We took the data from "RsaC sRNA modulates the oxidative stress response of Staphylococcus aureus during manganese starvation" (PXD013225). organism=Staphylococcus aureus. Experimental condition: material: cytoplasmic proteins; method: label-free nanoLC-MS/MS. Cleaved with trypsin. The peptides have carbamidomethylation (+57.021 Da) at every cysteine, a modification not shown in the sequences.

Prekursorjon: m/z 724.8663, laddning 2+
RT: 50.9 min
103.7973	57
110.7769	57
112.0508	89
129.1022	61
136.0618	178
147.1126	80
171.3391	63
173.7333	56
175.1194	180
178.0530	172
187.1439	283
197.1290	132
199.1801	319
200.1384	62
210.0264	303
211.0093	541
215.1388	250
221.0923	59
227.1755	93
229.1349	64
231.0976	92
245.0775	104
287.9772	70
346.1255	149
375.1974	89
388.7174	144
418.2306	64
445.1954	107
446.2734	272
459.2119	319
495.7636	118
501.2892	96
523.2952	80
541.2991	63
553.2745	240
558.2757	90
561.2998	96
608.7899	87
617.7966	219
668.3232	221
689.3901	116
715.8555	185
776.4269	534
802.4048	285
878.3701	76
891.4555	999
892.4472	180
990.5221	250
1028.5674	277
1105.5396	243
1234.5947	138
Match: LTEDVN(deam)SKDTAVR
How sure: tentative
Other contenders: ITEDVN(deam)SKDTAVR (tentative)
The sequence fits with Ile and with Leu.
Measured neutral mass: 1447.718 Da
Peak identities for the leading candidate: 891.46 [y8]; 776.43 [y7]; 459.21 [b4]; 187.14 [a2]; 446.27 [y4]; 215.14 [b2]; 990.52 [y9]; 1105.54 [y10]; 553.27 [y10^2]; 668.32 [y12^2]; 617.80 [y11^2]; 715.86 [precursor-H2O^2]; 175.12 [y1]; 346.13 [int. TED]; 388.72 [y7^2]; 1234.59 [y11]; 197.13 [b2-H2O]; 495.76 [y9^2]; 689.39 [y6]; 445.20 [int. TEDV]; 245.08 [int. ED]; 561.30 [y5]; 231.10 [int. TE]; 558.28 [b5]; 608.79 [y11-H2O^2]